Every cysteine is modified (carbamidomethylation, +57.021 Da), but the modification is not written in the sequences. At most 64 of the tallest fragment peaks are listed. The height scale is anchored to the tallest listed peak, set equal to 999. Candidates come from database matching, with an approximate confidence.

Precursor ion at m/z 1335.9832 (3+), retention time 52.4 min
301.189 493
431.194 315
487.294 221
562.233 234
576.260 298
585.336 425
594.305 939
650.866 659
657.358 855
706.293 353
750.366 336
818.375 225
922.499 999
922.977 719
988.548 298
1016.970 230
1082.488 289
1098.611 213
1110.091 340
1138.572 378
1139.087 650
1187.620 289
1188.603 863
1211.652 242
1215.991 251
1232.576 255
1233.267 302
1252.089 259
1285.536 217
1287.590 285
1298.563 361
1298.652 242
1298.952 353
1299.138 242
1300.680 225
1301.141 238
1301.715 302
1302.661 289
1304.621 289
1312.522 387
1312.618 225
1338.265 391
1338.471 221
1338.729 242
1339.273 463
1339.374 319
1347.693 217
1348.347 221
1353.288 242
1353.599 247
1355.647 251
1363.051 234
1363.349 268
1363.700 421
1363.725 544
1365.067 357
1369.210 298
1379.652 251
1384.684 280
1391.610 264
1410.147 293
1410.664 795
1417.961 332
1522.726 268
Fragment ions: y5 (585.336), y10 (1187.620), y10(2+) (594.305), y11 (1300.680), y16(2+) (922.499), y20(2+) (1138.572), y24(2+) (1379.652)
ID: TLSAISSSTDPTSYDGFGPFMPGFEIIPYNDLPALER (60%)
Measured neutral mass: 4004.928 Da

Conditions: Sampled organism(s): Ovis aries. The proteins underwent trypsin digestion. Measurements were performed with timsTOF Pro as the instrument.